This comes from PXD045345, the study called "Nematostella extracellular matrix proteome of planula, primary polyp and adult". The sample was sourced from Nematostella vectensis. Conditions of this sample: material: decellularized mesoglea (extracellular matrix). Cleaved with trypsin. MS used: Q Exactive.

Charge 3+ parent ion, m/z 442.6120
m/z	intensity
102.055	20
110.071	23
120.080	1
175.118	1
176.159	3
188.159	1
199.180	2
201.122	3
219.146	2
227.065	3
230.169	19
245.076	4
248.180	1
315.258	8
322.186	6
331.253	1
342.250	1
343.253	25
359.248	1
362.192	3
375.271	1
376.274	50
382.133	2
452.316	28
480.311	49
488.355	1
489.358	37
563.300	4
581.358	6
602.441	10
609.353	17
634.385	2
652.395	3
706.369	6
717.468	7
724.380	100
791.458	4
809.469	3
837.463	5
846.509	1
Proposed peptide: (tmt)-IHEDLLK(tmt) [0.99]
Calculated mass: 1324.8120 Da; Precursor error: +1.6 ppm; From protein: EF-hand domain-containing protein (NEMVEDRAFT_v1g240868, A7RUY1); Observed mass: 1324.814 Da; Residues whose order the peaks leave open: none
Annotation: [(102.055, "imm. E"), (110.071, "imm. H"), (227.065, "int(ED-H2O)"), (230.169, "cleaved tag"), (245.076, "int(ED)"), (315.258, "a1"), (343.253, "b1"), (359.248, "y1-NH3"), (376.274, "y1"), (382.133, "int(HED)"), (452.316, "a2"), (480.311, "b2"), (489.358, "y2"), (581.358, "a3"), (602.441, "y3"), (609.353, "b3"), (706.369, "b4-H2O"), (717.468, "y4"), (724.380, "b4"), (809.469, "a5"), (837.463, "b5"), (846.509, "y5")]